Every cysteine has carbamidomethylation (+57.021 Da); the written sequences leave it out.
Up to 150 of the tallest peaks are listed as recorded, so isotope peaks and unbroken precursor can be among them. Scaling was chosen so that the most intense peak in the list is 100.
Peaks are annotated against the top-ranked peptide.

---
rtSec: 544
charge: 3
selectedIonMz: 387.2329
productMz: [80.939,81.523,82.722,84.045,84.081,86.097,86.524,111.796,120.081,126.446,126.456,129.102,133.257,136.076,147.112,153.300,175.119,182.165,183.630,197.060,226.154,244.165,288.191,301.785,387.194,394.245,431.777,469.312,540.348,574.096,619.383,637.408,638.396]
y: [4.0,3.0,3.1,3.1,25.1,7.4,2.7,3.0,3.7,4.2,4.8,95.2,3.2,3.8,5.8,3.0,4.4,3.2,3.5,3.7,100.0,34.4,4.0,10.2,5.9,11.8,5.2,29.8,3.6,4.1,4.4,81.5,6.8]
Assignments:
a1 84.05
K-NH3 immonium 84.08
y1-H2O 129.10
y1 147.11
y2-H2O 226.15
y2 244.17
int. PKPA 394.25
y8++ 431.78
y4 469.31
y5 540.35
y6 637.41
Assignment: (-17.03)-QSVPKPAPKPK
Reliability: high
Modified residues: cyclisation to pyroglutamate on the N-terminus
Matched intensity: 80%
Backbone bonds with an ion: 6 of 10
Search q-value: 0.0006
Protein match: RNA polymerase II degradation factor 1 (SMACR_00817, A0A8S9A1L1)
Species: Sordaria macrospora
Neutral mass: 1158.677 Da

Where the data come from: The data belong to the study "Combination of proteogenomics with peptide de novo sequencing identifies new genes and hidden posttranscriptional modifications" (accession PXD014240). In terms of species, the sample is from Sordaria macrospora. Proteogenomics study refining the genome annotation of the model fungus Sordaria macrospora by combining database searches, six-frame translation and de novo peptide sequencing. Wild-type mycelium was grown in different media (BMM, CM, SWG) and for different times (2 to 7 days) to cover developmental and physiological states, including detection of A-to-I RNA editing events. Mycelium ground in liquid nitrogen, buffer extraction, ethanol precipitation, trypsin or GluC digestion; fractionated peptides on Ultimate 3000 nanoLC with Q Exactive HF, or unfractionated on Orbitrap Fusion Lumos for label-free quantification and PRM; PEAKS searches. Sample details: strain: R19027 (wild type); genotype: wild type; genome: PRJNA391581; material: mycelium; time: 7 days; medium: BMM liquid medium; method: trypsin digestion, pH 8. The digest was prepared with trypsin.